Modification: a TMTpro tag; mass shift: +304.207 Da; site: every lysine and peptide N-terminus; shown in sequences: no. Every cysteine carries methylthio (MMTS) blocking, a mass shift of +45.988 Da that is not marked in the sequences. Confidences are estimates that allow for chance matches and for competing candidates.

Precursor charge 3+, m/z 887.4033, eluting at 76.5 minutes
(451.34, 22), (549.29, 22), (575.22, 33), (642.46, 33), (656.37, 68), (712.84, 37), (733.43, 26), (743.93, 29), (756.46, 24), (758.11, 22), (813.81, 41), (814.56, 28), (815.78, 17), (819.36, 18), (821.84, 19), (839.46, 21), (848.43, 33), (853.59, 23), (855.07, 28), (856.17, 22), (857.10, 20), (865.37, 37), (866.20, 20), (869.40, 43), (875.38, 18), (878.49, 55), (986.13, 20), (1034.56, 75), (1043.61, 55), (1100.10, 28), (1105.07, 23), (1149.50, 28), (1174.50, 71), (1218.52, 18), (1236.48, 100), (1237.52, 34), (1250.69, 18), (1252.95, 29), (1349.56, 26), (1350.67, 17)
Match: EDLAYCEHLSDSQEDITWR
Confidence in the match: almost certain, 99%
Share of listed intensity explained: 68%; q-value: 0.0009; Protein match: Bromodomain adjacent to zinc finger domain protein 2A (BAZ2A, Q9UIF9); Order not fixed by the main ion series: E1-D2, L3-A4, Y5-E7, S12-Q13, T17-R19
Assigned peaks: 1236.48 [y10], 1034.56 [y8], 1174.50 [b7], 656.37 [b8++], 1043.61 [b15++], 878.49 [b5-H2O], 813.81 [b11++], 712.84 [b9++], 1237.52 [y10 isotope], 575.22 [y4 or y9++], 848.43 [b12-H2O++], 743.93 [y12++], 1149.50 [y9], 1100.10 [b16++], 733.43 [b4], 1349.56 [y11], 756.46 [b10++], 1105.07 [y18-H2O++], 549.29 [b2], 986.13 [b14++], 1218.52 [y10-H2O], 819.36 [y6], 1350.67 [y11 isotope]

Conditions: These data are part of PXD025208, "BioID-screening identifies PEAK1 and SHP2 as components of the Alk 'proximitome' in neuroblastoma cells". Material from Homo sapiens was analysed. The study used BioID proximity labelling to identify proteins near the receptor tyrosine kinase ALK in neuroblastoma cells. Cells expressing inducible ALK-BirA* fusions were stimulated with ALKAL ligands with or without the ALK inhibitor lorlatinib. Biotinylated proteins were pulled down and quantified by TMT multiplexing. The sample: strain: neuroblastoma cell line expressing inducible ALK-BirA*; material: cells; extract: streptavidin pull-down of biotinylated proteins. The proteins were cleaved with trypsin. Which instrument and fragmentation? Orbitrap Fusion Lumos and CID. Expect fragment mass errors of up to 0.5 m/z.